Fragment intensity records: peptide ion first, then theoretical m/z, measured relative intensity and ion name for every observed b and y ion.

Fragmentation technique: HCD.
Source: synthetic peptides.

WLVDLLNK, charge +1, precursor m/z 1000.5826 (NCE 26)
261.156   230 <y2>; 300.171   480 <b2>; 374.240   460 <y3>; 487.324   859 <y4>;
514.266   639 <b4>; 602.351   749 <y5>; 627.350   999 <b5>; 701.419   559 <y6>;
740.434   829 <b6>; 854.477   350 <b7>

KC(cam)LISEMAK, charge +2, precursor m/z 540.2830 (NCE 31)
147.113   370 <y1>; 218.150   236 <y2>; 289.133   135 <b2>; 349.190   191 <y3>;
402.217   56 <b3>; 478.233   67 <y4>; 515.301   79 <b4>; 565.265   359 <y5>;
678.349   382 <y6>; 731.376   213 <b6>; 791.433   662 <y7>; 862.416   123 <b7>;
933.453   168 <b8>; 951.464   999 <y8>

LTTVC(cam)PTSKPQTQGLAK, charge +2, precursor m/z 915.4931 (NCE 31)
147.113   94 <y1>; 215.139   125 <b2>; 218.150   219 <y2>; 316.187   156 <b3>;
388.255   125 <y4>; 415.255   156 <b4>; 516.314   62 <y5>; 575.286   62 <b5>;
579.828   62 <y11²⁺>; 617.362   94 <y6>; 628.354   219 <y12²⁺>; 708.369   312 <y13²⁺>;
757.903   187 <y14²⁺>; 808.427   219 <y15²⁺>; 842.473   812 <y8>; 858.951   125 <y16²⁺>;
1057.600   125 <y10>; 1255.700   999 <y12>; 1415.731   406 <y13>

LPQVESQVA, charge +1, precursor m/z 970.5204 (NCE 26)
211.144   40 <b2>; 339.203   250 <b3>; 438.271   400 <b4>; 567.314   659 <b5>;
632.325   40 <y6>; 654.346   240 <b6>; 760.384   50 <y7>; 782.404   669 <b7>;
857.436   190 <y8>; 881.473   999 <b8>

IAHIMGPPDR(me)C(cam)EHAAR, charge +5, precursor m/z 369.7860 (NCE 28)
175.119   180 <y1>; 185.128   10 <b2>; 218.139   20 <b4²⁺>; 227.630   30 <y4²⁺>;
246.156   110 <y2>; 305.152   60 <y7³⁺>; 317.193   220 <y3>; 322.187   330 <b3>;
375.845   90 <y9³⁺>; 408.196   230 <y10³⁺>; 427.204   120 <y11³⁺>; 454.252   110 <y4>;
457.225   180 <y7²⁺>; 470.884   30 <y12³⁺>; 510.243   110 <b13³⁺>; 514.738   100 <y8²⁺>;
554.265   60 <y14³⁺>; 563.265   999 <y9²⁺>; 611.791   190 <y10²⁺>; 623.333   20 <b6>;
640.302   829 <y11²⁺>; 705.822   360 <y12²⁺>; 743.325   30 <y6>

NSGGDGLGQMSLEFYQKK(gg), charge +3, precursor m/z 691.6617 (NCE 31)
202.082   629 <b2>; 261.156   240 <y1>; 389.251   579 <y2>; 414.224   120 <y5²⁺>;
431.152   50 <b5>; 517.309   260 <y3>; 535.287   70 <y7²⁺>; 601.258   110 <b7>;
644.324   130 <y9²⁺>; 680.373   809 <y4>; 708.353   70 <y10²⁺>; 736.864   210 <y11²⁺>;
786.338   140 <b9>; 793.406   70 <y12²⁺>; 821.917   120 <y13²⁺>; 827.441   999 <y5>;
879.430   160 <y14²⁺>; 906.915   90 <b17²⁺>; 936.451   360 <y16²⁺>; 956.484   829 <y6>;
1069.568   360 <y7>; 1156.600   669 <y8>; 1287.640   410 <y9>; 1472.720   110 <y11>

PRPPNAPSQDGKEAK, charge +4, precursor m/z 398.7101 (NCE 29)
147.113   150 <y1>; 218.150   300 <y2>; 224.637   70 <b4²⁺>; 254.161   679 <b2>;
266.658   450 <y5²⁺>; 281.658   729 <b5²⁺>; 317.177   290 <b6²⁺>; 320.498   320 <y9³⁺>;
324.172   30 <y6²⁺>; 347.193   130 <y3>; 351.214   350 <b3>; 365.703   130 <b7²⁺>;
409.219   100 <b8²⁺>; 431.717   270 <y8²⁺>; 446.893   50 <y13³⁺>; 473.249   30 <b9²⁺>;
480.243   729 <y9²⁺>; 515.762   110 <y10²⁺>; 532.309   300 <y5>; 562.310   999 <b5>;
633.347   400 <b6>; 647.336   450 <y6>; 775.394   120 <y7>; 862.427   390 <y8>;
959.479   70 <y9>

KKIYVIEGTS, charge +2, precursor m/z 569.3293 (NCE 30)
106.050   449 <y1>; 207.098   709 <y2>; 257.197   304 <b2>; 264.119   261 <y3>;
370.281   536 <b3>; 393.162   319 <y4>; 437.773   116 <b7²⁺>; 466.284   290 <b8²⁺>;
506.246   304 <y5>; 516.808   333 <b9²⁺>; 533.345   362 <b4>; 632.413   869 <b5>;
745.497   999 <b6>; 874.540   782 <b7>; 931.561   622 <b8>; 1009.556   116 <y9>;
1032.609   261 <b9>

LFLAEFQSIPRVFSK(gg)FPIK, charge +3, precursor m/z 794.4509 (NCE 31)
147.113   30 <y1>; 261.160   579 <b2>; 357.250   170 <y3>; 374.244   130 <b3>;
445.281   30 <b4>; 504.318   40 <y4>; 574.324   30 <b5>; 666.893   180 <y10²⁺>;
721.392   10 <b6>; 723.435   50 <y11²⁺>; 746.456   10 <y5>; 766.951   170 <y12²⁺>;
830.980   200 <y13²⁺>; 833.488   10 <y6>; 904.515   390 <y14²⁺>; 969.036   480 <y15²⁺>;
1004.554   889 <y16²⁺>; 1061.096   859 <y17²⁺>; 1061.578   999 <b17²⁺>; 1134.631   90 <y18²⁺>;
1332.779   30 <y10>